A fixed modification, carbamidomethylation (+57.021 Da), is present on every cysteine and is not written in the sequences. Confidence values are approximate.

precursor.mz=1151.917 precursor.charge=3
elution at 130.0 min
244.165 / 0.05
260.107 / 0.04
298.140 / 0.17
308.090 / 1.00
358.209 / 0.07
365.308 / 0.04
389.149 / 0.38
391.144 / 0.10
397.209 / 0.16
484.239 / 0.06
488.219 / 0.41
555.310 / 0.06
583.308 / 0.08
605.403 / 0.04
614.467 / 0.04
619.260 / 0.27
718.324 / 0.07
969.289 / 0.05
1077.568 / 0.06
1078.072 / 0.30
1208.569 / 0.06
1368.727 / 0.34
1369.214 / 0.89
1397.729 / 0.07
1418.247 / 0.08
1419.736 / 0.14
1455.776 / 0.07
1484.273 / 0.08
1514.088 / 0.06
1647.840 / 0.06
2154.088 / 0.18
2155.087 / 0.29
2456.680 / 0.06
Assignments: 244.165 y2 +PK | 358.209 y3 +N | 1397.729 y11 | 1647.840 y13 +HI | 2154.088 y17 | 1077.568 y17^2 | 1368.727 y23^2 | 1418.247 y24^2 +V | 389.149 b3 +DIC | 488.219 b4 +V | 619.260 b5 +M | 718.324 b6 +V | 484.239 int(PSELG) | 583.308 int(PSELGV) | 2155.087 y17+i
Putative peptide: DICVMVPSELGVPVFYHILQVEYMYINPK
Confidence: good
Mods: only the fixed ones
Formula: C161H245N35O43S3
Share of listed intensity explained: 42%
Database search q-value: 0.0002
Protein: Heme lipoprotein, putative (IscW_ISCW021710, B7Q407)
Protein positions: 827-855
Protein's organism: Ixodes scapularis
Stretches of unproven order: D1-C3, P7-V12, P13-Y16, H17-I18, L19-I26, P28-K29

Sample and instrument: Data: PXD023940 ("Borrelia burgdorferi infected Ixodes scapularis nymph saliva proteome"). Conditions of this sample: organism: Ixodes scapularis; material: saliva. Enzymatic digestion was performed using trypsin. The peptides were measured on Q Exactive.